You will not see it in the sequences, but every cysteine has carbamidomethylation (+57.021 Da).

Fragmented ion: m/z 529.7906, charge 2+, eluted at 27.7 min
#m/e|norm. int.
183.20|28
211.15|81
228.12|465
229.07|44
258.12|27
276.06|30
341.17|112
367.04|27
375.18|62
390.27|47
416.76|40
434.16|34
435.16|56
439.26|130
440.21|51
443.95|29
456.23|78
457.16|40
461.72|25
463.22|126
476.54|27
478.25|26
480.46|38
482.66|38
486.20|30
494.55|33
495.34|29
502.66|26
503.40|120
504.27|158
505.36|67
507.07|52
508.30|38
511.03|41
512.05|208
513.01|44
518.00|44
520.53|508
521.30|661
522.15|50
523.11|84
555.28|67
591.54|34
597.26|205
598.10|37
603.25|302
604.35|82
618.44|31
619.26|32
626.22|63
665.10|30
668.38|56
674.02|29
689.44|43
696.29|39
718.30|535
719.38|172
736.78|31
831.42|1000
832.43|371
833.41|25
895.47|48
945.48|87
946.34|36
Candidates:
* LNLDVEVEK (prob. 99%)
PTMs: none; Elemental formula: C46H79N11O17; Calculated monoisotopic mass: 1057.5655 Da; Matched intensity: 62%; Cleavages seen: 7 of 8; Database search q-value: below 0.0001
Ions assigned:
211.15 → b2-NH3
228.12 → b2
258.12 → y2-H2O
276.06 → y2
341.17 → b3
375.18 → y3
439.26 → b4-NH3
440.21 → b4-NH3 13C
456.23 → b4
486.20 → y4-H2O
504.27 → y4
505.36 → y4 13C
520.53 → prec-H2O 2+
555.28 → b5
603.25 → y5
604.35 → y5 13C
718.30 → y6
719.38 → y6 13C
831.42 → y7
832.43 → y7 13C
895.47 → b8-NH3
945.48 → y8
946.34 → y8 13C

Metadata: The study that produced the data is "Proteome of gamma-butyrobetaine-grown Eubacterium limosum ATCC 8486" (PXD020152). Sample organism: Eubacterium limosum. Proteome of Eubacterium limosum grown on gamma-butyrobetaine to identify enzymes for its demethylation. Four biological replicate cultures were analyzed; comparison to lactate-grown cells comes from earlier datasets. The sample: strain: ATCC 8486; genome: CP019962.1; material: cells; treatment: gamma-butyrobetaine as growth substrate; dose: 50 mM; medium: defined anaerobic low salt medium. Digested with trypsin. Spectra from Orbitrap Fusion. Fragment tolerance: 0.5 m/z.